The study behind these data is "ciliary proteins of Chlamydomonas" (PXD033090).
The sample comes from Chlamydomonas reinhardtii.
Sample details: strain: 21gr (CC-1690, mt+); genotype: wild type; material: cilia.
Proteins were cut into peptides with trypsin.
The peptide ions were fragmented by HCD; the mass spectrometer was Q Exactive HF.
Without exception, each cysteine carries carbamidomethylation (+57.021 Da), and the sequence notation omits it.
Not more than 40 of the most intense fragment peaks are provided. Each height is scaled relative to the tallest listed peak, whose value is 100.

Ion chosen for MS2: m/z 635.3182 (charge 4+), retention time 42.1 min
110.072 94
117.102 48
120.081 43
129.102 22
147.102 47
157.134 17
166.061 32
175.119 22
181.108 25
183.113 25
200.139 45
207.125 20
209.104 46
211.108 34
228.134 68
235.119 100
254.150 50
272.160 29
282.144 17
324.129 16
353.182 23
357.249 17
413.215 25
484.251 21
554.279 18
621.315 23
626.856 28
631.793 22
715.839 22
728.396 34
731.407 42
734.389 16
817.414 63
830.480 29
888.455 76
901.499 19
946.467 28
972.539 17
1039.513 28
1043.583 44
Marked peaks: imm H = 110.072; imm F = 120.081; y1-18 = 129.102; a2 = 200.139; b2-17 = 211.108; b2 = 228.134; y3 = 413.215; y4 = 484.251; y5 = 621.315; y6 = 734.389
Candidates:
1. VQPHATMGRPDGANGPAFLHAHEK: 0.60
Measured neutral mass: 2537.244 Da